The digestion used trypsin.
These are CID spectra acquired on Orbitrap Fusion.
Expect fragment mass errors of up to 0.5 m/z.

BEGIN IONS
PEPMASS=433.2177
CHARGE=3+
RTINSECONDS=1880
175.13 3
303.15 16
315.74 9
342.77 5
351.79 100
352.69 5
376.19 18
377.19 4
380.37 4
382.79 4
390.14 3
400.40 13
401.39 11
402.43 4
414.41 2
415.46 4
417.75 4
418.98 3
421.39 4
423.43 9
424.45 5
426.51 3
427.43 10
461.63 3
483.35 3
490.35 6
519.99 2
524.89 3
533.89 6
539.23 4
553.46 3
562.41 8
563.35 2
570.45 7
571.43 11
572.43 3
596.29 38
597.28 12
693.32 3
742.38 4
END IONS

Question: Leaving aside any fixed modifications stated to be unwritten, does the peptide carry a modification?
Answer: Yes. Modification entry: a TMT 6/10/11-plex tag on the N-terminus.

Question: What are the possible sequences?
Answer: [TMT6plex]-RGGSDGYGSGR (99%)

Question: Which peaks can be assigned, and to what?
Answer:
  175.13 y_1+
  376.19 y_4+
  539.23 y_5+
  596.29 y_6+
  351.79 b_5++
  380.37 b_6++
  490.35 b_8++
  533.89 b_9++
  562.41 b_10++
  483.35 b_3-NH3+
  427.43 prec-H2O+++
  377.19 y_4+ isotope
  597.28 y_6+ isotope